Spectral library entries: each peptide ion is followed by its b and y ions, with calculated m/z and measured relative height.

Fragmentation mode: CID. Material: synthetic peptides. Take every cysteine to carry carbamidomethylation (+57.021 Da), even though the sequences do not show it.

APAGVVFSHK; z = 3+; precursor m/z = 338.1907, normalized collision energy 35
(169.097, 728) <b2>, (259.640, 1273) <y4++>, (309.174, 546) <y5++>, (371.204, 728) <y3>, (387.219, 728) <y7++>
(396.224, 1273) <b5>, (422.737, 6368) <y8++>, (433.730, 182) <b9++>, (471.264, 10000) <y9++>, (495.293, 728) <b6>
(518.272, 1455) <y4>, (617.341, 364) <y5>

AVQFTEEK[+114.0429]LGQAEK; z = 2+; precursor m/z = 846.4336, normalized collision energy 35
(276.155, 700) <y2>, (299.171, 1500) <b3>, (347.193, 2600) <y3>, (446.240, 800) <b4>, (475.251, 1400) <y4>
(508.772, 200) <y8++>, (524.259, 200) <b8++>, (532.273, 10000) <y5>, (547.287, 900) <b5>, (573.293, 100) <y9++>
(623.817, 400) <y10++>, (645.357, 6602) <y6>, (673.341, 200) <b11++>, (676.330, 700) <b6>, (697.352, 1899) <y11++>
(708.859, 200) <b12++>, (761.381, 3201) <y12++>, (773.381, 400) <b13++>, (805.373, 1899) <b7>, (810.915, 1000) <y13++>
(887.495, 4299) <y7>, (1016.537, 4600) <y8>, (1047.510, 2400) <b8>, (1145.580, 5000) <y9>, (1160.595, 3799) <b9>
(1217.616, 1300) <b10>, (1246.627, 5601) <y10>, (1345.675, 2200) <b11>, (1393.696, 4099) <y11>, (1416.712, 900) <b12>
(1521.754, 300) <y12>, (1545.754, 1500) <b13>

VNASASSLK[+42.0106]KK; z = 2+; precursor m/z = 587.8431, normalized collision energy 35
(214.119, 700) <b2>, (275.208, 1000) <y2>, (285.156, 1000) <b3>, (323.218, 200) <y5++>, (366.734, 300) <y6++>
(372.188, 7100) <b4>, (402.253, 500) <y7++>, (443.225, 1300) <b5>, (445.313, 1700) <y3>, (450.743, 500) <b9++>
(481.287, 3401) <y9++>, (514.790, 700) <b10++>, (530.257, 10000) <b6>, (538.309, 2600) <y10++>, (558.397, 700) <y4>
(617.289, 200) <b7>, (645.429, 700) <y5>, (730.373, 100) <b8>, (732.461, 3101) <y6>, (803.499, 7798) <y7>
(890.531, 3501) <y8>, (900.479, 600) <b9>, (961.568, 1400) <y9>, (1028.573, 3000) <b10>

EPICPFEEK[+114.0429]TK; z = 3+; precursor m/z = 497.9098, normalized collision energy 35
(245.653, 200) <y3++>, (374.695, 200) <y5++>, (448.230, 200) <y6++>, (490.298, 100) <y3>, (576.771, 10000) <y8++>
(619.341, 400) <y4>, (633.313, 1100) <y9++>, (748.384, 800) <y5>, (895.452, 300) <y6>

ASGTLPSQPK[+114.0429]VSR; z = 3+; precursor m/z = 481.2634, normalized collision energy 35
(159.076, 800) <b2>, (262.151, 400) <y2>, (302.182, 100) <y4++>, (317.146, 400) <b4>, (350.709, 7202) <y5++>
(361.219, 400) <y3>, (414.738, 400) <y6++>, (430.230, 1500) <b5>, (458.254, 500) <y7++>, (506.780, 10000) <y8++>
(563.322, 3799) <y9++>, (590.820, 100) <b11++>, (603.357, 200) <y4>, (614.314, 1200) <b7>, (634.336, 200) <b12++>
(642.357, 8398) <y11++>, (685.873, 1899) <y12++>, (700.410, 2300) <y5>, (742.373, 400) <b8>, (1012.553, 200) <y8>

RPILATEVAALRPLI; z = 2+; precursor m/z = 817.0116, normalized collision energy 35
(342.239, 833) <y3>, (367.245, 167) <b3>, (440.766, 500) <b8++>, (476.285, 833) <b9++>, (480.329, 333) <b4>
(498.340, 333) <y4>, (511.803, 333) <b10++>, (551.366, 333) <b5>, (568.345, 167) <b11++>, (611.424, 500) <y5>
(633.893, 333) <y12++>, (646.396, 10000) <b12++>, (652.414, 500) <b6>, (682.461, 667) <y6>, (694.922, 667) <b13++>
(738.961, 500) <y14++>, (751.464, 5669) <b14++>, (753.498, 1500) <y7>, (781.457, 3333) <b7>, (852.567, 3501) <y8>
(880.525, 667) <b8>, (951.562, 1333) <b9>, (981.609, 667) <y9>, (1022.599, 2167) <b10>, (1082.657, 1000) <y10>
(1135.683, 2167) <b11>, (1153.694, 1666) <y11>, (1266.778, 1166) <y12>, (1379.862, 667) <y13>, (1476.915, 3501) <y14>

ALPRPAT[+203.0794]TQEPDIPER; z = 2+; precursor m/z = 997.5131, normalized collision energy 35
(401.214, 500) <y3>, (438.282, 200) <b4>, (514.298, 6602) <y4>, (726.378, 1400) <y6>, (905.453, 400) <y14++>
(961.995, 100) <y15++>, (983.479, 100) <y8>, (1084.527, 100) <y9>, (1268.648, 2400) <b10>, (1480.728, 10000) <b12>
(1556.744, 500) <y12>, (1593.812, 700) <b13>, (1819.907, 500) <b15>

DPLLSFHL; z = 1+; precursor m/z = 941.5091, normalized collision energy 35
(269.161, 200) <y2>, (326.171, 100) <b3>, (416.229, 300) <y3>, (439.255, 200) <b4>, (503.261, 800) <y4>
(526.287, 200) <b5>, (616.345, 1000) <y5>, (673.356, 500) <b6>, (729.429, 700) <y6>, (810.414, 2800) <b7>
(826.482, 10000) <y7>

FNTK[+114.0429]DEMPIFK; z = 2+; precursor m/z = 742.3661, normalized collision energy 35
(262.119, 600) <b2>, (294.181, 1700) <y2>, (363.166, 300) <b3>, (382.704, 100) <y6++>, (407.265, 300) <y3>
(440.218, 100) <y7++>, (504.318, 8501) <y4>, (561.287, 800) <y8++>, (595.779, 100) <b9++>, (605.304, 900) <b4>
(611.810, 10000) <y9++>, (635.359, 2700) <y5>, (669.313, 1600) <b10++>, (720.331, 1600) <b5>, (764.401, 2200) <y6>
(849.374, 900) <b6>, (879.428, 5801) <y7>, (980.414, 3899) <b7>, (1077.467, 200) <b8>, (1121.566, 1700) <y8>
(1190.551, 1300) <b9>, (1222.614, 1500) <y9>, (1337.620, 1400) <b10>

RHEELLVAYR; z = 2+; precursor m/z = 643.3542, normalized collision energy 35
(294.167, 2106) <b2>, (338.182, 1053) <y2>, (389.714, 1316) <b6++>, (409.219, 789) <y3>, (423.210, 2106) <b3>
(439.248, 1578) <b7++>, (474.767, 1316) <b8++>, (508.288, 1053) <y4>, (552.253, 3948) <b4>, (556.298, 789) <b9++>
(565.304, 3420) <y9++>, (621.372, 2106) <y5>, (665.337, 1316) <b5>, (734.456, 5791) <y6>, (778.421, 2632) <b6>
(863.499, 7368) <y7>, (877.489, 3948) <b7>, (948.526, 5264) <b8>, (992.541, 5000) <y8>, (1111.589, 5264) <b9>
(1129.600, 10000) <y9>